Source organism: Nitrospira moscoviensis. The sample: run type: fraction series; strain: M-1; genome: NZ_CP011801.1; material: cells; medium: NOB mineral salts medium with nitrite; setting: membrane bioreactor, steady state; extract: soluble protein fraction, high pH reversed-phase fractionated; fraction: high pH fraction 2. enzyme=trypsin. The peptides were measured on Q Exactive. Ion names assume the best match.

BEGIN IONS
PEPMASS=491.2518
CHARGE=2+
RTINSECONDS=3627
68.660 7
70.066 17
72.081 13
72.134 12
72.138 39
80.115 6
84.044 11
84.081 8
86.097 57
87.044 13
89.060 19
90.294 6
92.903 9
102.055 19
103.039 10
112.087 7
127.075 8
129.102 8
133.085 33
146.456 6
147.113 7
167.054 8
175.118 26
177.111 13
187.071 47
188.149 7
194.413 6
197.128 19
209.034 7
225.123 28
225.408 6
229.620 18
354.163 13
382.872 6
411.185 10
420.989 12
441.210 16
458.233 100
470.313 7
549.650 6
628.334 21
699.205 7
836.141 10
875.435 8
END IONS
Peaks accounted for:
175.118,y(1)
458.233,y(4)
229.620,y(4)^2
628.334,y(6)
225.123,b(2)
354.163,b(3)
411.185,b(4)
441.210,y(4)-17
84.044,a(1)
197.128,a(2)
187.071,internal EG
70.066,imm(P)
86.097,imm(L/I)
102.055,imm(E)
112.087,imm(R-17)
Plausible peptides: {"(pyro)-QLEGLPGER": 0.99}
PTMs: cyclisation to pyroglutamate on the N-terminus; Chemical formula: C42H68N12O15; Calculated mass: 980.4927 Da; Mass error: -3.7 ppm; Share of listed intensity explained: 57%; Source protein: Ribosomal RNA large subunit methyltransferase I (rlmI, A0A0K2GG23); Taxon: Nitrospira moscoviensis; Precursor neutral mass: 980.489 Da; Stretches of unproven order: Q1-L2, P6-E8